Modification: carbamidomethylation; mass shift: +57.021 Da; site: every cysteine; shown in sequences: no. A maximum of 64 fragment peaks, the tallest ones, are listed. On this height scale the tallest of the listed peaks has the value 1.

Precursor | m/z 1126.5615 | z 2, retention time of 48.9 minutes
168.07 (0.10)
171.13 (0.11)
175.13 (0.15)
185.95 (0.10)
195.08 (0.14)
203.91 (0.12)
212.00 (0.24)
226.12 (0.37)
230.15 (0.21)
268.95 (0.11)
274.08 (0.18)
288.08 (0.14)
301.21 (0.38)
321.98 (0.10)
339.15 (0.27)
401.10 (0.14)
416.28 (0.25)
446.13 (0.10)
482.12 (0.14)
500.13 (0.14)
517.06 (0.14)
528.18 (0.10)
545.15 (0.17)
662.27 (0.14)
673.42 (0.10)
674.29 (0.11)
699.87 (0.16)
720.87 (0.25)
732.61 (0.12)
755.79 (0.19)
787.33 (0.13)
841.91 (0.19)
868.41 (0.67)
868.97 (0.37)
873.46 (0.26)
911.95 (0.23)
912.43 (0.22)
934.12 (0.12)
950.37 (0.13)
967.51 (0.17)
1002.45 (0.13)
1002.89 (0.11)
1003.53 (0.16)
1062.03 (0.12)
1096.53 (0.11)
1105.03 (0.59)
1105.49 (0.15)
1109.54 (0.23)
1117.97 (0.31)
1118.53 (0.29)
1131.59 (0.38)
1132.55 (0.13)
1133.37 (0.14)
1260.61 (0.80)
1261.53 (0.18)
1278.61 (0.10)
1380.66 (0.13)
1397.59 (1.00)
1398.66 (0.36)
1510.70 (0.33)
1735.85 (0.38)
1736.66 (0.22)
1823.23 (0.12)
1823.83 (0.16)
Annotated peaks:
y1 +R	175.13
y2 +L	288.08
y3 +Q	416.28
y4 +E	545.15
y5 +K	673.42
y7 +SL	873.46
y8 +E	1002.45
y9 +E	1131.59
y10 +E	1260.61
y11 +H	1397.59
y12 +L	1510.70
y12^2	755.79
y14 +PQ	1735.85
y14^2	868.41
y15^2 +S	911.95
y18^2 +VAE	1062.03
b2 +(+43.01)-SV	230.15
b3 +A	301.21
b5 +ES	517.06
y4-17	528.18
y11-17	1380.66
y16-18^2	967.51
b2-18	212.00
b5-17	500.13
y9+i	1132.55
y10+i	1261.53
y11+i	1398.66
y14+i	1736.66
Putative peptide: (+43.01)-SVAESPQLHEEESLKEQLR
P(correct): 80%
Runners-up: something unlisted, probability 20%
Neutral mass: 2251.108 Da

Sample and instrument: Proteolytic enzyme: trypsin. Fragment ions were generated by HCD. Fragment m/z values are accurate only to about 0.5.